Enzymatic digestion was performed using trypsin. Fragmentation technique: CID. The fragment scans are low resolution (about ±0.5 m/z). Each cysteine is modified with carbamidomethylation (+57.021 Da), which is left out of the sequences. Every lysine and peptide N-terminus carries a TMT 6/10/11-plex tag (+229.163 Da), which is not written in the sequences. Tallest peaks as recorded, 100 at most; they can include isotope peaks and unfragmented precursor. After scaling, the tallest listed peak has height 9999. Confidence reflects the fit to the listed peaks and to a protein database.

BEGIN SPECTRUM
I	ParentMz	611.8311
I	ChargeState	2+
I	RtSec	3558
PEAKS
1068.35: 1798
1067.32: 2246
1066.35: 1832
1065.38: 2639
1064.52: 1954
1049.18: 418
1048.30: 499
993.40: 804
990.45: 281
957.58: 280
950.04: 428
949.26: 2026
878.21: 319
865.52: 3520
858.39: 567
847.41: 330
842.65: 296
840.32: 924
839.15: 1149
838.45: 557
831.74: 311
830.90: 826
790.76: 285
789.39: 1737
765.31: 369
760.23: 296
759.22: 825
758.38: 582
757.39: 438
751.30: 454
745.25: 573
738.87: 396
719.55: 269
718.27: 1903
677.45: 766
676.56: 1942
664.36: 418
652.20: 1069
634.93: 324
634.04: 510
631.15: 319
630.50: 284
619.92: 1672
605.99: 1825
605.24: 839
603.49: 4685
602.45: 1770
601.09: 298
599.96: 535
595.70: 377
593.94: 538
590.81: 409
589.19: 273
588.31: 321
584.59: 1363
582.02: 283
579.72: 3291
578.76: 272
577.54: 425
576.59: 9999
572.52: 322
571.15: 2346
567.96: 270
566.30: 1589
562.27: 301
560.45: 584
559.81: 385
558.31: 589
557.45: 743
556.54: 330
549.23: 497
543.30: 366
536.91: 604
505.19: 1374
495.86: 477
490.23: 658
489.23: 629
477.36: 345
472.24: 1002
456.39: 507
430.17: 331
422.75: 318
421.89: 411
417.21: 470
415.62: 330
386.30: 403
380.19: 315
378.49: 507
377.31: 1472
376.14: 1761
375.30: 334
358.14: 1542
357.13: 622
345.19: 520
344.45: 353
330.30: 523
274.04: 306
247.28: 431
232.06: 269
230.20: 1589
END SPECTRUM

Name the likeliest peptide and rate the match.
QNVFACVR
Estimated confidence: 0.99
Other contenders: n/a

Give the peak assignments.
y2: 274.04
b1: 358.14
y6^2: 376.14
b2: 472.24
y4: 505.19
a3: 543.30
b3: 571.15
y5: 652.20
b4: 718.27
y6: 751.30
b5: 789.39
y7: 865.52
b6: 949.26

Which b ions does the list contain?
b1, b2, b3, b4, b5 and b6.